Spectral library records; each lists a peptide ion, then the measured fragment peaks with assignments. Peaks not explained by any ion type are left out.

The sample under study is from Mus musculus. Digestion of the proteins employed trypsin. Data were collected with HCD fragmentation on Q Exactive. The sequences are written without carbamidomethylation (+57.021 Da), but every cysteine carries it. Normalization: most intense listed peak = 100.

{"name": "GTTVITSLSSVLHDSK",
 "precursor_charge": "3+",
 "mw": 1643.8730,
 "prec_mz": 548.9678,
 "mass_to_charge": [129.103, 130.086, 131.082, 147.114, 159.077, 234.145, 235.108, 242.114, 341.183, 349.173, 486.232, 536.789, 587.311, 599.319, 643.854, 681.361, 698.386, 785.417, 872.448, 985.535, 1072.561, 1173.623],
 "int": [100, 31, 28, 45, 29, 57, 13, 64, 28, 26, 42, 40, 59, 44, 75, 22, 13, 41, 91, 25, 40, 47],
 "annotation": ["y1-H2O", "y1-NH3", "a2", "y1", "b2", "y2", "y4-NH3++", "b3-H2O", "b4-H2O", "y3", "y4", "y10++", "y11++", "y5", "y12++", "y6-NH3", "y6", "y7", "y8", "y9", "y10", "y11"]}
Match probability: 99%

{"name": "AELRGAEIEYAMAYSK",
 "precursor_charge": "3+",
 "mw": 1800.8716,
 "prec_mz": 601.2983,
 "mass_to_charge": [129.103, 130.087, 136.076, 147.113, 173.092, 175.090, 201.088, 203.085, 207.113, 215.139, 216.134, 234.145, 235.107, 243.134, 274.123, 364.192, 366.147, 397.209, 417.197, 420.733, 437.185, 468.246, 485.254, 527.295, 598.333, 599.285, 670.324, 699.381, 727.374, 801.401, 812.468, 833.388, 840.459, 941.504, 944.421, 951.487, 962.431, 969.501, 1132.571, 1203.604],
 "int": [10, 5, 67, 9, 9, 4, 10, 6, 12, 5, 5, 22, 7, 7, 6, 5, 6, 22, 4, 4, 5, 30, 4, 11, 9, 43, 48, 7, 100, 6, 4, 53, 41, 9, 8, 3, 18, 59, 4, 4],
 "annotation": ["y1-H2O", "y1-NH3", "Imm-Y", "y1", "a2", "internal AM-CO", "b2", "internal AM", "internal YA-CO", "internal EL-CO", "y2-H2O", "y2", "internal YA", "internal EL", "internal AMA", "b7++", "internal YAM", "y3", "y7++", "b8++", "internal YAMA", "y4", "b9++", "b5", "b6", "y5", "y6", "a7", "b7", "y14++", "a8", "y7", "b8", "a9", "y8-H2O", "b9-H2O", "y8", "b9", "b10", "b11"]}
Match probability: 99%

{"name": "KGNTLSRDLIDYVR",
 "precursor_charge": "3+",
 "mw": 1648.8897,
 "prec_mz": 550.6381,
 "mass_to_charge": [136.076, 169.098, 175.119, 183.113, 201.124, 235.144, 263.141, 428.220, 437.253, 544.964, 552.281, 568.808, 607.332, 625.347, 665.363, 675.874, 732.895, 752.407, 752.895, 761.406, 778.450],
 "int": [37, 4, 16, 4, 9, 17, 4, 4, 23, 60, 14, 3, 11, 10, 12, 10, 19, 8, 9, 100, 7],
 "annotation": ["Imm-Y", "b2-NH3", "y1", "internal LS-H2O", "internal LS", "internal YV-CO", "internal YV", "b8-NH3++", "y3", "parent-NH3+++", "y4", "y9++", "b11++", "y10++", "y5", "y11++", "y12++", "y13-H2O++", "y13-NH3++", "y13++", "y6"]}
Match probability: 99%